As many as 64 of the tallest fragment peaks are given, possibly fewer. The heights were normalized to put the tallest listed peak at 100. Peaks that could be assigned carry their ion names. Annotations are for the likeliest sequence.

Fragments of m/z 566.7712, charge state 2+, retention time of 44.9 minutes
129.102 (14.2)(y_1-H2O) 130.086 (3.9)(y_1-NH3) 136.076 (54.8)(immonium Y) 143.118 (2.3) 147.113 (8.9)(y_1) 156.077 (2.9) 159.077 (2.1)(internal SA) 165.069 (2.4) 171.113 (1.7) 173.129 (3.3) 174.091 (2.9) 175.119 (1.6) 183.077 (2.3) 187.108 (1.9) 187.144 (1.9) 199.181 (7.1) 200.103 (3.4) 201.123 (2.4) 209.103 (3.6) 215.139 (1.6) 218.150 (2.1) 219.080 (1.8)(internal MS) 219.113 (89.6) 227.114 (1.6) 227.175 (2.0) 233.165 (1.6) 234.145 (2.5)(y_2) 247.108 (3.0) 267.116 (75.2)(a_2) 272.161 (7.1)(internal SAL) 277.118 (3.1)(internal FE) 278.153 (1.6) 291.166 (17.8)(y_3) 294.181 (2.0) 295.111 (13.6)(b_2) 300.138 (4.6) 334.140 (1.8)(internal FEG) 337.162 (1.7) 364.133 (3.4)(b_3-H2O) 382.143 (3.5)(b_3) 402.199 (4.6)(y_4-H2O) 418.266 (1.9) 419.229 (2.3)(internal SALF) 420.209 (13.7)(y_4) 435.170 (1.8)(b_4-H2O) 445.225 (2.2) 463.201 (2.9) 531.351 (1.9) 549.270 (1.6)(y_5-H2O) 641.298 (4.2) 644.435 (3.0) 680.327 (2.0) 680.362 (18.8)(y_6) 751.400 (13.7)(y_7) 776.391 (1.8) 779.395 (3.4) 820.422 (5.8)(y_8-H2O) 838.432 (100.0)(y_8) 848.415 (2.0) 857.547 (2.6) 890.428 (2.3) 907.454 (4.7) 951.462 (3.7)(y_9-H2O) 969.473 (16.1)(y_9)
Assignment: YMSALFEGSK
Certainty: almost certain, 99%
PTMs: none; Molecular formula: C51H77N11O16S; Matched intensity: 68%; Bond coverage: 8 of 9; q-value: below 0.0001; Source protein: Chemotaxis protein (SMUL_2300, A0AA86DYQ9); Protein positions: 199-208; Taxon: Sulfurospirillum multivorans; Stretches of unproven order: L5-F6

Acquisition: The study covers Sulfurospirillum multivorans and Sulfurospirillum cavolei NBRC 109482. Digestion: trypsin. Note that the data were acquired on Orbitrap Fusion with HCD fragmentation.